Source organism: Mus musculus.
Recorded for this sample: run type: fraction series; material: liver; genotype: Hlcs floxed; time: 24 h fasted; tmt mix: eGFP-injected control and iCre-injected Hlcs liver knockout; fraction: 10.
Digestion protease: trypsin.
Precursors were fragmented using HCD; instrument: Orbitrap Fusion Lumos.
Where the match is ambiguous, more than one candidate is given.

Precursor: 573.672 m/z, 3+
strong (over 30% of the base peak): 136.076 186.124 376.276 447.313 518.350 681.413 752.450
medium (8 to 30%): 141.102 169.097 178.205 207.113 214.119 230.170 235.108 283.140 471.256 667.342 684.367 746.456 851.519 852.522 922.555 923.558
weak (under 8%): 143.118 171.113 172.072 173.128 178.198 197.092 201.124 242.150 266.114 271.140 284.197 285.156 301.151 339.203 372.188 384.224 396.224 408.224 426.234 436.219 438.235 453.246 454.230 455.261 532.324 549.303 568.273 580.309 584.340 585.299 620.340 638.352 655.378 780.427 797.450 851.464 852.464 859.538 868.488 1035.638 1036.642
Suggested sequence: NVSLGNVLAVAYAAK(tmt)
Match probability: 0.99
Alternative assignments: n/a
Mods: a TMT 6/10/11-plex tag on K15
Elemental formula: C75[13C]4H132N19[15N]O22
Backbone bonds with an ion: 12 of 14
Annotation: 136.076 [Imm-Y] | 143.118 [int. LG-CO] | 171.113 [int. LG] | 172.072 [int. GN] | 173.128 [int. SL-CO] | 186.124 [a(2)] | 197.092 [b(2)-NH3] | 201.124 [int. SL] | 207.113 [int. AY-CO] | 214.119 [b(2)] | 230.170 [intact tag] | 235.108 [int. AY] | 242.150 [int. AVA] | 271.140 [int. GNV] | 283.140 [b(3)-H2O] | 284.197 [int. VLA] | 285.156 [int. LGN] | 301.151 [b(3)] | 372.188 [int. SLGN] | 376.276 [y(1)] | 384.224 [int. LGNV] | 396.224 [b(4)-H2O] | 447.313 [y(2)] | 453.246 [b(5)-H2O] | 454.230 [b(5)-NH3] | 471.256 [b(5)] | 518.350 [y(3)] | 568.273 [b(6)-NH3] | 585.299 [b(6)] | 667.342 [b(7)-NH3] | 681.413 [y(4)] | 684.367 [b(7)] | 752.450 [y(5)] | 780.427 [b(8)-NH3] | 797.450 [b(8)] | 851.464 [b(9)-NH3] | 851.519 [y(6)] | 852.522 [y(6) M+1] | 868.488 [b(9)] | 922.555 [y(7)] | 1035.638 [y(8)]